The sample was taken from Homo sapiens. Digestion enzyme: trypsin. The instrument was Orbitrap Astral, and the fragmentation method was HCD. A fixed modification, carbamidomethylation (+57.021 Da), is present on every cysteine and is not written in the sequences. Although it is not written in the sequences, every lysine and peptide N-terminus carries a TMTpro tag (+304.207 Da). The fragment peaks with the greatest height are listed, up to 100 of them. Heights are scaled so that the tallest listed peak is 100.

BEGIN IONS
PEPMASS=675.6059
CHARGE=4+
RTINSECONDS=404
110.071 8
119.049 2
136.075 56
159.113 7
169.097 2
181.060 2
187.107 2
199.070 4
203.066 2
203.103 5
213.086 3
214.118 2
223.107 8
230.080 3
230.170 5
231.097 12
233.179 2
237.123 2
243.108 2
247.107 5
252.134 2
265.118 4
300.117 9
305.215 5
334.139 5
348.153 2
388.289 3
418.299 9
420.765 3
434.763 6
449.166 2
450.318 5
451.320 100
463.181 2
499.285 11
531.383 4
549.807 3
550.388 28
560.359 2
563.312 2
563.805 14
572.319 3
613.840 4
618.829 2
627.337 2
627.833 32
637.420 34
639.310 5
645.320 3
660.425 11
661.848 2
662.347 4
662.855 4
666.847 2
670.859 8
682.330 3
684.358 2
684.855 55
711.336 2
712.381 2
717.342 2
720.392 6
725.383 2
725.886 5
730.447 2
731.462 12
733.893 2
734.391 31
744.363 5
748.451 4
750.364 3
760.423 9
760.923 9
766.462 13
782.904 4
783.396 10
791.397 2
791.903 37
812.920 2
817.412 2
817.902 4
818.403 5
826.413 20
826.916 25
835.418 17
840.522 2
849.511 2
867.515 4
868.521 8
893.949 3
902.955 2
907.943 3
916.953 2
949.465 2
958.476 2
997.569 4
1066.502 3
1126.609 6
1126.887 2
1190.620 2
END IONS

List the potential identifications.
LLEAHEEQNVDSYTESVK (confidence 99%)

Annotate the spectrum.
{"451.32": "y1", "136.08": "immonium Y", "684.86": "b9++", "791.90": "b11++", "637.42": "y3", "627.83": "b8++", "734.39": "b10++", "550.39": "y2", "826.92": "b12-H2O++ isotope", "826.41": "b12-H2O++", "835.42": "b12++", "563.81": "b7++", "766.46": "y4", "731.46": "b4", "231.10": "internal-TE", "660.43": "b3", "499.29": "b6++", "783.40": "b11-NH3++", "418.30": "b1", "110.07": "immonium H", "868.52": "b5", "159.11": "internal-SV-CO", "434.76": "b5++", "1126.61": "b7", "305.22": "tag ion", "247.11": "internal-YT-H2O", "203.10": "internal-TE-CO", "531.38": "b2", "867.52": "y5", "265.12": "internal-YT", "782.90": "b11-H2O++", "997.57": "b6", "748.45": "y4-H2O", "907.94": "b13-H2O++", "213.09": "internal-TE-H2O", "1066.50": "b16-H2O++", "618.83": "b8-H2O++", "725.38": "b10-H2O++", "958.48": "b14-H2O++", "187.11": "internal-SV", "237.12": "internal-YT-CO", "916.95": "b13++", "169.10": "internal-SV-H2O", "203.07": "internal-DS", "840.52": "a5", "214.12": "internal-NV", "243.11": "internal-QN"}

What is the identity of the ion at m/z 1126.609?
The ion at m/z 1126.609 is b7, corresponding to the first 7 residues (LLEAHEE), charge 1+.

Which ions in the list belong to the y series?
y1, y2, y3, y4 and y5.